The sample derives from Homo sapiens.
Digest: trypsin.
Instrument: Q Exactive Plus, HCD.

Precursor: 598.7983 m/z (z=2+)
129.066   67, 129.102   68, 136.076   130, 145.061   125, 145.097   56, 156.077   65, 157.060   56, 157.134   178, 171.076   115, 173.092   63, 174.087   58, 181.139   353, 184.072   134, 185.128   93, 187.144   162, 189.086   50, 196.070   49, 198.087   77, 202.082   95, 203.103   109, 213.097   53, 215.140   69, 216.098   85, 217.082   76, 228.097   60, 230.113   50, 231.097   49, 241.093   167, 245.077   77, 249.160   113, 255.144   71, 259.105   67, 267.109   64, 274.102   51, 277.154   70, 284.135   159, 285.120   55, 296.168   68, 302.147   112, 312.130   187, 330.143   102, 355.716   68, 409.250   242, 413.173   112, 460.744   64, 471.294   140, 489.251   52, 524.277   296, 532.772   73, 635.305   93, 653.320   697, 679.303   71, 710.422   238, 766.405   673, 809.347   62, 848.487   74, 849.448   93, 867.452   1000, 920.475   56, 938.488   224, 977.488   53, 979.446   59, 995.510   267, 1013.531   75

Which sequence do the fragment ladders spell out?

The 2+ precursor ion, m/z 598.7983, has neutral mass 1195.582 Da.

y ions read from the C-terminal end; the starting point is water plus a proton (19.018):
y1 181.139: +162.121 = R(+6.02)
y2 296.168: +115.029 = D
y3 409.250: +113.082 = L/I
y4 524.277: +115.027 = D
y5 653.320: +129.043 = E
y6 766.405: +113.085 = L/I
y7 867.452: +101.047 = T
y8 938.488: +71.036 = A
y9 995.510: +57.022 = G
From the last y ion to the intact peptide (MH+): 201.08 = a gap that may be N + S (this step gives no order)

The b ions, taken from the N-terminus, build up from a proton (1.007):
b? 202.082: +201.075 = a gap that may be N + S (this step gives no order)
b? 259.105: +57.023 = G
b? 330.143: +71.038 = A

The steps fix [201.075 Da]GATLEDLDR[Label:13C(6)], where a mass stands for residues that they leave open. L = Leu or Ile.

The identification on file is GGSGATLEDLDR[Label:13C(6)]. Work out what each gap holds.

GGS accounts for the 201.075 gap (calc. 201.075).
The peptide's calculated mass is 1195.578 Da.

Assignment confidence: confident, 99%
Peak assignments: {"181.14": "y1", "296.17": "y2", "409.25": "y3", "524.28": "y4", "653.32": "y5", "766.41": "y6", "867.45": "y7", "938.49": "y8", "995.51": "y9", "202.08": "b3", "259.11": "b4", "330.14": "b5", "635.31": "y5-H2O", "849.45": "y7-H2O", "920.48": "y8-H2O", "460.74": "y8-H2O++", "489.25": "y9-H2O++", "532.77": "y10-H2O++", "184.07": "b3-H2O", "241.09": "b4-H2O", "312.13": "b5-H2O", "174.09": "a3", "302.15": "a5", "129.07": "internal GA", "145.06": "internal GS", "145.10": "internal AT-CO", "173.09": "internal AT", "187.14": "internal TL-CO", "198.09": "internal SGA-H2O", "215.14": "internal TL", "216.10": "internal SGA", "217.08": "internal ED-CO", "230.11": "internal GAT", "245.08": "internal ED"}